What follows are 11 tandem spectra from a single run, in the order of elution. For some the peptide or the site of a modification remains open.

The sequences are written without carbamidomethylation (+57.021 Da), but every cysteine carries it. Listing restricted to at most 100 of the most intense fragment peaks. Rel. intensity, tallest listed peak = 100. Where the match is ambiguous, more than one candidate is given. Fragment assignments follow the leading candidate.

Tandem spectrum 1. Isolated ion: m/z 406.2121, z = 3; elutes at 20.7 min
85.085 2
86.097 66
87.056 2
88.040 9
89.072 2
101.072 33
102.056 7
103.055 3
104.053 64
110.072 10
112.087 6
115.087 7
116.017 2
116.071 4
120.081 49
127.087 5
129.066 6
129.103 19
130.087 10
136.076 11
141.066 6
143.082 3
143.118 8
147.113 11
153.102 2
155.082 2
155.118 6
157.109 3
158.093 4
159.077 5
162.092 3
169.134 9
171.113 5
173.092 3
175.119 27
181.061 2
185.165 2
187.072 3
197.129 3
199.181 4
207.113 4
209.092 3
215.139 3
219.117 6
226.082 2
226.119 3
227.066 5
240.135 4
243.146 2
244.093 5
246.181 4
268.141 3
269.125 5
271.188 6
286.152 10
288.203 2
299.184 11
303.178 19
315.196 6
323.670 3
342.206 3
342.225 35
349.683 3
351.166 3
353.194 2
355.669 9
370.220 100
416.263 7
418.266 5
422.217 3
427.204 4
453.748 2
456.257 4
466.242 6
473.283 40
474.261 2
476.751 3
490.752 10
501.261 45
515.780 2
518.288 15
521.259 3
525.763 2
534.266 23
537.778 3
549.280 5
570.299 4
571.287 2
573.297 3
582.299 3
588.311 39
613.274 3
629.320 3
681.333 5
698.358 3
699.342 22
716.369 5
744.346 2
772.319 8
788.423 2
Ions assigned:
175.119,y1
303.178,y2
416.263,y3
473.283,y4
588.311,y5
716.369,y6
299.184,b3
370.220,b4
501.261,b5
629.320,b6
744.346,b7
157.109,y1-18
158.093,y1-17
286.152,y2-17
456.257,y4-17
570.299,y5-18
571.287,y5-17
698.358,y6-18
699.342,y6-17
349.683,y6-18^2+
353.194,b4-17
271.188,a3
342.225,a4
115.087,internal AA-28
143.082,internal AA
143.118,internal GL-28
171.113,internal GL
244.093,internal QD
86.097,immonium L/I
88.040,immonium D
101.072,immonium Q
104.053,immonium M
112.087,immonium R-17
Hits:
* RAAAMQDGLQR (very strong, 99%)
Cleavages seen: 8 of 10
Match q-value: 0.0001
Stretches of unproven order: R1-A3

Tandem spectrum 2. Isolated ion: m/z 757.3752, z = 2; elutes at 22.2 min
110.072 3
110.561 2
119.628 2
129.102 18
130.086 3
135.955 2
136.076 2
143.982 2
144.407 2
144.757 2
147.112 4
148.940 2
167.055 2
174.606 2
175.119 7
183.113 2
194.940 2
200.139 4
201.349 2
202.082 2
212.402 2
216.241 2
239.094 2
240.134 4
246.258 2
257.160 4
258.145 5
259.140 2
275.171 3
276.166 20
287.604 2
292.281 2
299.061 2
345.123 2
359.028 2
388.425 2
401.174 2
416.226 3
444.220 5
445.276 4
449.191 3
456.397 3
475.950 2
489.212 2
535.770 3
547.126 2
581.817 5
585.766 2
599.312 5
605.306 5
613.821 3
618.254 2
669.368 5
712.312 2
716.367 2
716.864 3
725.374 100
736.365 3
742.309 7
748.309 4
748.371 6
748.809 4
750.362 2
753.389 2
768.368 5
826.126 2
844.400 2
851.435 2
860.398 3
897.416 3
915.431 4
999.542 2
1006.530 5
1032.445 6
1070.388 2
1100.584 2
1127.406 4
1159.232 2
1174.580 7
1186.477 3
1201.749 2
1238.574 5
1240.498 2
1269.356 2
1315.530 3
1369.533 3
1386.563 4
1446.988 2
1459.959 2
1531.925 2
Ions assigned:
175.119,y1
276.166,y2
599.312,y5
535.770,y10^2+
613.821,y11^2+
444.220,b4
844.400,b8
915.431,b9
1238.574,b12
259.140,y2-17
753.389,y7-64
1006.530,y10-64
581.817,y11-64^2+
605.306,y11-17^2+
851.435,b9-64
897.416,b9-18
1174.580,b12-64
416.226,a4
725.374,prec-64^2+
748.371,prec-18^2+
Hits:
* ATDRPGVM(ox)APPETR (strong, 90%)
Cleavages seen: 6 of 13
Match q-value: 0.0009
Stretches of unproven order: A1-D3, P5-M8, P10-E12
Looks chimeric with: KAECEEYCGLQK, charge 2, m/z 757.83; its peaks: y1 147.112, b2 200.139, y2 275.171, y4 445.276, b4 489.212, b5 618.254, y6 768.368, b8 1070.388, b9 1127.406, b10 1240.498, y10 1315.530, y11 1386.563

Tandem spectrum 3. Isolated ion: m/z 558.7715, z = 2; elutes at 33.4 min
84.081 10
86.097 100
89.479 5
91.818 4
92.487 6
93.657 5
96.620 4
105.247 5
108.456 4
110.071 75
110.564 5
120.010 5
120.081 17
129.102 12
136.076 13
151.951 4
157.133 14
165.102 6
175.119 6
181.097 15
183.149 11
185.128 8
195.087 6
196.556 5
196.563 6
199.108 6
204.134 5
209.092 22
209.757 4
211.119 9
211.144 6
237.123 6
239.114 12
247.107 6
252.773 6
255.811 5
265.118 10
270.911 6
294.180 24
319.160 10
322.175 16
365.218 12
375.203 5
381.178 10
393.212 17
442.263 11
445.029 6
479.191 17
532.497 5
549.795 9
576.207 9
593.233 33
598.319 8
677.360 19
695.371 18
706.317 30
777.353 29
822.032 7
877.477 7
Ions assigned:
204.134,y2
319.160,y3
479.191,y4
593.233,y5
706.317,y6
777.353,y7
129.102,y1-18
576.207,y5-17
209.092,b2-18
322.175,b3-18
393.212,b4-18
199.108,a2
84.081,immonium K-17
86.097,immonium L/I
Hits:
* EPIAINCDGK (very strong, 99%)
Cleavages seen: 6 of 9
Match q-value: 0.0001
Stretches of unproven order: E1-I3, G9-K10

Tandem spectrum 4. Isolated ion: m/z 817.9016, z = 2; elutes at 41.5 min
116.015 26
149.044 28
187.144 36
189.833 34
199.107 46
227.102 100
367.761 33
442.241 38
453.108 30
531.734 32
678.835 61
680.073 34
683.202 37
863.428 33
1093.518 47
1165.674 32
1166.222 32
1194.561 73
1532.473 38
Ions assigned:
863.428,y7
1093.518,y9
1194.561,y10
187.144,a2
Hits:
* ITPETTEVEQNVM(ox)K (weak, 60%)

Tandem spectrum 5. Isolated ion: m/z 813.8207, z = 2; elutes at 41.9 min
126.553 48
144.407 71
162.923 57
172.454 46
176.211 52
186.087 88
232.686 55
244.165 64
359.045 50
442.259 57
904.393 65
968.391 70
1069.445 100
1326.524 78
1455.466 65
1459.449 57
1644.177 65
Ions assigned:
244.165,y2
968.391,y8
1069.445,y9
1326.524,y11
186.087,b2
904.393,y8-64
Hits:
* NADPCTSSGCM(ox)WPK (strong, 90%)
Cleavages seen: 5 of 13
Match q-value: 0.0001
Stretches of unproven order: N1-A2, P4-C5, S7-W12, P13-K14

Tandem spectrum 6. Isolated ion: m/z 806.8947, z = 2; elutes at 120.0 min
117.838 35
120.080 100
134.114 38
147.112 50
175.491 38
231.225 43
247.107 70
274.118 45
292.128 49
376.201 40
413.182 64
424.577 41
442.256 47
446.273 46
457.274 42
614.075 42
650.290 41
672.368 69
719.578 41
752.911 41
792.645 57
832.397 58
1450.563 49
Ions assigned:
147.112,y1
446.273,y3
672.368,y5
832.397,y6
292.128,b2
274.118,b2-18
650.290,b5-18
413.182,internal PEW
120.080,immonium F
Hits:
* QYFTQICPEWLK (strong, 90%)
Cleavages seen: 5 of 11
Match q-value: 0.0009
Stretches of unproven order: Q1-Y2, F3-I6, P8-E9, W10-L11

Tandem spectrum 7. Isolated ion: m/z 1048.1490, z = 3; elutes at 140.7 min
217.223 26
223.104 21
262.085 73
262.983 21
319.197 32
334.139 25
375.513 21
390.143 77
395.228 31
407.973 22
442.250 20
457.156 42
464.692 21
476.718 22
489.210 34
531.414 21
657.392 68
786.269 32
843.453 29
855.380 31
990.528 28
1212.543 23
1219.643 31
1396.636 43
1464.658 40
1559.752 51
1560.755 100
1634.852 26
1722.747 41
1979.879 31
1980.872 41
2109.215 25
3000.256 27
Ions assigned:
395.228,y3
855.380,y6
1464.658,y11
1722.747,y13
1979.879,y16
262.085,b2
390.143,b3
489.210,b4
1212.543,y9-18
1980.872,y16 isotope
Hits:
* TCQVIYNGNITGVEESFLFDCHYTFK (strong, 90%)
Cleavages seen: 8 of 25
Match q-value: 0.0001
Stretches of unproven order: T1-C2, I5-I10, T11-V13, S16-D20, C21-Y23, T24-K26
Looks chimeric with: SLFGEPDEDLFGEPLGATAK, charge 2, m/z 1047.01; its peaks: y3 319.197, y7 657.392, y9 843.453, y10 990.528, y15 1559.752

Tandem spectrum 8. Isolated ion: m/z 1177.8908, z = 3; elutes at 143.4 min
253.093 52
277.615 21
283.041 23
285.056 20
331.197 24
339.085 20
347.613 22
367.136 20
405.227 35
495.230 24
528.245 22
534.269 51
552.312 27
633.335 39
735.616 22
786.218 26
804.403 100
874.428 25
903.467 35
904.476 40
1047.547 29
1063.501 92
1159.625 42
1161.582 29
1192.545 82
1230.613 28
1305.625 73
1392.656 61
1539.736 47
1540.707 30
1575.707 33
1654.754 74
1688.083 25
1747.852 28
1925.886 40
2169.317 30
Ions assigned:
405.227,y3
534.269,y4
633.335,y5
804.403,y7
903.467,y8
1063.501,y9
1192.545,y10
1305.625,y11
1392.656,y12
1539.736,y13
1654.754,y14
253.093,b2
367.136,b3
495.230,b4
1159.625,b10
552.312,internal PINQV
904.476,y8 isotope
Hits:
* DHNKPINQVLSEMTGGGVDFSLECVGNVEVMR (strong, 90%)
Cleavages seen: 15 of 31
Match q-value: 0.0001
Stretches of unproven order: D1-H2, P5-L10, S11-V18, G26-N27, V30-R32

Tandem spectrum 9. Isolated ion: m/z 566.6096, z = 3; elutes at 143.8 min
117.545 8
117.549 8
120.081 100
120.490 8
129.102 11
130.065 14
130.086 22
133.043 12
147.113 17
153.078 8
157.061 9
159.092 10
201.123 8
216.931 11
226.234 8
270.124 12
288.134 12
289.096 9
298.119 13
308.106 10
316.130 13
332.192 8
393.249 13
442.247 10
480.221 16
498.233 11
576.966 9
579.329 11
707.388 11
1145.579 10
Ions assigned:
147.113,y1
393.249,y3
579.329,y4
707.388,y5
316.130,b2
129.102,y1-18
130.086,y1-17
298.119,b2-18
498.233,b4-18
288.134,a2
201.123,internal IS
289.096,internal CQ
308.106,internal FC
120.081,immonium F
133.043,immonium C(cam)
159.092,immonium W
Hits:
* EWISPAFCQWFVK (strong, 90%)
Cleavages seen: 5 of 12
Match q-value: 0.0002
Stretches of unproven order: E1-W2, I3-C8, F11-V12

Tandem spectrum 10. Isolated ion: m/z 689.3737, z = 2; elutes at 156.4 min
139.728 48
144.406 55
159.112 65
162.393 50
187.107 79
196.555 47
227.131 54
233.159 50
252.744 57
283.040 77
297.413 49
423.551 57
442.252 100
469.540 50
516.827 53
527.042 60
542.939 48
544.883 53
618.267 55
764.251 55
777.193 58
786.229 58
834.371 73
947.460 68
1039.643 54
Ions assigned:
187.107,b2
834.371,b7
947.460,b8
159.112,a2
Hits:
* VSAFQDWILSVL (strong, 90%)
Cleavages seen: 3 of 11
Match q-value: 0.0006
Stretches of unproven order: V1-S2, A3-W7, L9-L12

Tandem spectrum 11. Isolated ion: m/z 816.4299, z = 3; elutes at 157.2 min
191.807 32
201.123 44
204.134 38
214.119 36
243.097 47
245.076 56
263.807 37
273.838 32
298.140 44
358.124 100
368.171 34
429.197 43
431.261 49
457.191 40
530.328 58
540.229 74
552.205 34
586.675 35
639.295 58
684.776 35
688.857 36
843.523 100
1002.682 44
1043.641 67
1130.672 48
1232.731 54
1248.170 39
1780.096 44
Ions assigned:
204.134,y2
431.261,y4
530.328,y5
843.523,y8
1043.641,y10
1130.672,y11
243.097,b2
358.124,b3
457.191,b4
540.229,b5-18
639.295,b6-18
429.197,a4
201.123,internal VT
214.119,internal VN
245.076,internal ED
Hits:
* (ac)-AEDVTVSEETLTSSLSLLVNLGK (strong, 90%)
Cleavages seen: 9 of 22
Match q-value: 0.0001
Stretches of unproven order: A1-E2, T5-T12, S14-L15, S16-L18, N20-L21, G22-K23

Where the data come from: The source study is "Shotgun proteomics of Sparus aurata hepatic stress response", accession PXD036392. Derived from Sparus aurata. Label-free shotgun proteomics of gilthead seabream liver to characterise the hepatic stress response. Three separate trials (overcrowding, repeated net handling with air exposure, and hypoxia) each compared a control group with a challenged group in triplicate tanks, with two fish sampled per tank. Sample conditions: material: liver; trial: net handling; time: 45 days. The peptides result from digestion with trypsin. MS used: Q Exactive.